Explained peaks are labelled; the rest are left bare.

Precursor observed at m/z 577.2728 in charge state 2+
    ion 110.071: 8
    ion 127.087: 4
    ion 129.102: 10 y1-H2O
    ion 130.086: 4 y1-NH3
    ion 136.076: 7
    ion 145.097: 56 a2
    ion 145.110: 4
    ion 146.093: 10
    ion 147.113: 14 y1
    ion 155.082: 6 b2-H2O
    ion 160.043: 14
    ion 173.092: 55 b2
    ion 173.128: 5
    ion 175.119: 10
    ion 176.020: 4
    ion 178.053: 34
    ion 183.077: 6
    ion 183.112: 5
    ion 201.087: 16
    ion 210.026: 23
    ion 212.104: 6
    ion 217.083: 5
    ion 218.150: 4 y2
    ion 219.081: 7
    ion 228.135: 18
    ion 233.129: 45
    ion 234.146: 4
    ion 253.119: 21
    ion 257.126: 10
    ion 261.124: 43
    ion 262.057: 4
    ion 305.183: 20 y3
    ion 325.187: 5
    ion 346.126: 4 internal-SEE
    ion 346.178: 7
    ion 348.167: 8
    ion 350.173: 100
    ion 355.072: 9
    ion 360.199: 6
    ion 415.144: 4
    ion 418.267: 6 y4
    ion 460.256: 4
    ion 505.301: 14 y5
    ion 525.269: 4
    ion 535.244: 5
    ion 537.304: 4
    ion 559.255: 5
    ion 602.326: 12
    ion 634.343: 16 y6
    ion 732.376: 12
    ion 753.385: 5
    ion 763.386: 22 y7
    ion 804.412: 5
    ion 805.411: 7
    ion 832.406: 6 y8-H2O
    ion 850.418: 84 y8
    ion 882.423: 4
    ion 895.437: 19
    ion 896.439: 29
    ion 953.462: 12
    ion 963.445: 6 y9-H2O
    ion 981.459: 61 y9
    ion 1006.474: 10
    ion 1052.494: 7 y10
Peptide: TAMSEESISAK (prob. 99%)
Modified residues: none
Molecular formula: C46H80N12O20S
Mass error: -1.9 ppm
Share of listed intensity explained: 40%
Backbone bonds with an ion: 10 of 10
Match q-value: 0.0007
Neutral mass: 1152.531 Da
Peptide ends: one end was not made by the enzyme
Residues whose order the peaks leave open: none

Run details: Derived from Mus musculus. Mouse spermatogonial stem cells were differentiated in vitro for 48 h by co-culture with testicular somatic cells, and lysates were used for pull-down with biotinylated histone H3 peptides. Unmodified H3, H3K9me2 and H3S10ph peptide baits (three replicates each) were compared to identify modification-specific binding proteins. Sample conditions: strain: EGFP-SSC cell line; material: spermatogonial stem cell lysate; time: 48 h differentiation co-culture; extract: biotin-streptavidin peptide pull-down, on-bead digest. Proteins were cut into peptides with trypsin. The instrument used was Orbitrap Fusion Lumos. Peaks come from MaxQuant's processed lists, in which most multiply charged fragments are given as 1+.